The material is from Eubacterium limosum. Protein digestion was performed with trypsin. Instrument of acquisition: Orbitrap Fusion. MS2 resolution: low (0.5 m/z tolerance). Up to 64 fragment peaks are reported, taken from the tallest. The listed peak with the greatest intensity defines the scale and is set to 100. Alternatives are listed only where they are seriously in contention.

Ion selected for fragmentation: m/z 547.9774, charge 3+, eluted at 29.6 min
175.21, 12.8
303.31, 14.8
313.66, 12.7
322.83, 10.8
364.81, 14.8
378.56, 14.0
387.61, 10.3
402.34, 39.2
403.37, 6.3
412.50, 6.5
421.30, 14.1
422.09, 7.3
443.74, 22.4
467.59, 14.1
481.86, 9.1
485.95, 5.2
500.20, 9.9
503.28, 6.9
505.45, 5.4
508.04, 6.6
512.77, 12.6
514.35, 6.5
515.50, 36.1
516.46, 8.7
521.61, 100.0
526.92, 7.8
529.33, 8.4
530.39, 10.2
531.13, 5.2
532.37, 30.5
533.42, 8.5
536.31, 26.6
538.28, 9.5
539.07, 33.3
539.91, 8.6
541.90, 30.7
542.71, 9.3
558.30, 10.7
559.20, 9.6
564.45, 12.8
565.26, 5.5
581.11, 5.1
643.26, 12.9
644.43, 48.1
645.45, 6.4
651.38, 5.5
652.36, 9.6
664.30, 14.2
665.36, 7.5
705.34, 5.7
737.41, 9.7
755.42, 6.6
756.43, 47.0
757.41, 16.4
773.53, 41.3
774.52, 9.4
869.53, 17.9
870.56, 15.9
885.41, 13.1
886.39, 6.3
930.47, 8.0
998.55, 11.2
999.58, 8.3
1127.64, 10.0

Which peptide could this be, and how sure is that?
1) IERDELLEELVKR [0.99]

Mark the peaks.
[(644.43, "y5"), (756.43, "b6"), (773.53, "y6"), (402.34, "y3"), (515.50, "y4"), (541.90, "prec-H2O^3"), (443.74, "y7^2"), (869.53, "b7"), (757.41, "b6 iso1"), (303.31, "y2"), (467.59, "y11^3"), (643.26, "b5"), (564.45, "b9^2"), (175.21, "y1"), (998.55, "b8"), (387.61, "y6^2"), (1127.64, "b9"), (500.20, "b8^2 or y8^2"), (774.52, "y6 iso1"), (516.46, "y4 iso1"), (514.35, "b4"), (645.45, "y5 iso1"), (403.37, "y3 iso1")]